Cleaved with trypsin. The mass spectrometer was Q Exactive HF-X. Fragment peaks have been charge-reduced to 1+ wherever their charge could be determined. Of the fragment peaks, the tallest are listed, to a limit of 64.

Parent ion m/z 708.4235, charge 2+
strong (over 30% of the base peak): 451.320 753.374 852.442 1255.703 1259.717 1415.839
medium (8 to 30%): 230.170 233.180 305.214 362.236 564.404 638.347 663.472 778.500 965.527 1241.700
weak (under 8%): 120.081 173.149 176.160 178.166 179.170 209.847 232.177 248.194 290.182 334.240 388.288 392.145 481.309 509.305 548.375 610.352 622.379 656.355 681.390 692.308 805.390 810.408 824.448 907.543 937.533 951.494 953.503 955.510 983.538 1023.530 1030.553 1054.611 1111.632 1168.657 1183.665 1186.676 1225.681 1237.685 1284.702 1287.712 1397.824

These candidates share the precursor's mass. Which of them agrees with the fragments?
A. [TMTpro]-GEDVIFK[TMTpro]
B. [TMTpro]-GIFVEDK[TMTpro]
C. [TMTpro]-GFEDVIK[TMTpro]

C fits best.

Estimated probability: 99%
Peak annotations:
120.081	immonium F
305.214	cleaved tag
334.240	a1+
362.236	b1+
392.145	int(FED)
451.320	y1+
481.309	a2+
509.305	b2+
564.404	y2+
610.352	a3+
638.347	b3+
663.472	y3+
753.374	b4+
778.500	y4+
824.448	a5+
852.442	b5+
907.543	y5+
937.533	a6+
965.527	b6+
1054.611	y6+
1415.839	prec+